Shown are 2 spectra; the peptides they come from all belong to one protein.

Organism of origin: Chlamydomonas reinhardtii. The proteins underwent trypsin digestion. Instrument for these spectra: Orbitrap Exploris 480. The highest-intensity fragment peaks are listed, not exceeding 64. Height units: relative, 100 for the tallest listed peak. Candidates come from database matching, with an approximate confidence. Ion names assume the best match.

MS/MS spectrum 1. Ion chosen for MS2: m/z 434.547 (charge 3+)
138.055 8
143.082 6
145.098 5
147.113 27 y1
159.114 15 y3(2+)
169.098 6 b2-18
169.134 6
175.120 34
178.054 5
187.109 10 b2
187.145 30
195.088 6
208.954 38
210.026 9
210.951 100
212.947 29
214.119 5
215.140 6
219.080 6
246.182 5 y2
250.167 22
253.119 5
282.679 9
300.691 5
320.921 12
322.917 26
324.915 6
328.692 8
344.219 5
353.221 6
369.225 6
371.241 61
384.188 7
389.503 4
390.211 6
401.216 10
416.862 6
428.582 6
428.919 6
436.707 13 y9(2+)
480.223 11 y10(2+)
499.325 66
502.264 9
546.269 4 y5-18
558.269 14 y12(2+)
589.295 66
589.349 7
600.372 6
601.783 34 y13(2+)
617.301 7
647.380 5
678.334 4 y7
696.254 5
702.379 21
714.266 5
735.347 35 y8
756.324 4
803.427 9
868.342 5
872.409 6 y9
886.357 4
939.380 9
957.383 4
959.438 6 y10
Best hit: VSGVSHGGGC[Carbamidomethyl]SAVK - confident

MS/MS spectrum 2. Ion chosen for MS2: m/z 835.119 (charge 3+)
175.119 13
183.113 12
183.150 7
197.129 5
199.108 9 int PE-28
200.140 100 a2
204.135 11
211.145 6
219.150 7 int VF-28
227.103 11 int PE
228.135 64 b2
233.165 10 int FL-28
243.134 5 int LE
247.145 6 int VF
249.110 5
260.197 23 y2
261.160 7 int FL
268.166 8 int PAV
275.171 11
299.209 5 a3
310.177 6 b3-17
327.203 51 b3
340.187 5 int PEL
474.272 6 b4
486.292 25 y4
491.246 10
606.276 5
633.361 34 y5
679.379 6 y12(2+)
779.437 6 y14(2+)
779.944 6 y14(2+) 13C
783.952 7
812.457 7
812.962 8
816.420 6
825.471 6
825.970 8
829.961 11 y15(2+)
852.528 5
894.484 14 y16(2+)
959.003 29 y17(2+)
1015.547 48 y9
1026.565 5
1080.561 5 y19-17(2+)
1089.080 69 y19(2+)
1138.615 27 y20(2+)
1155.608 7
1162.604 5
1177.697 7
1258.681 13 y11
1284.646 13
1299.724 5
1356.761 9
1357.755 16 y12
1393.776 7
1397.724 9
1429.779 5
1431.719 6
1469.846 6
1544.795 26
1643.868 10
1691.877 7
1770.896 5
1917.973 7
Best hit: NLVFLEETSLVSRPAVDFPELK - confident

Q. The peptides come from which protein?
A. lycopene beta-cyclase (LCYB, Q4VKB6).

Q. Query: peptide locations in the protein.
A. VSGVSHGGGCSAVK (198-211), NLVFLEETSLVSRPAVDFPELK (301-322).

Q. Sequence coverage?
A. The protein has 590 residues and they cover 36 of them (6%).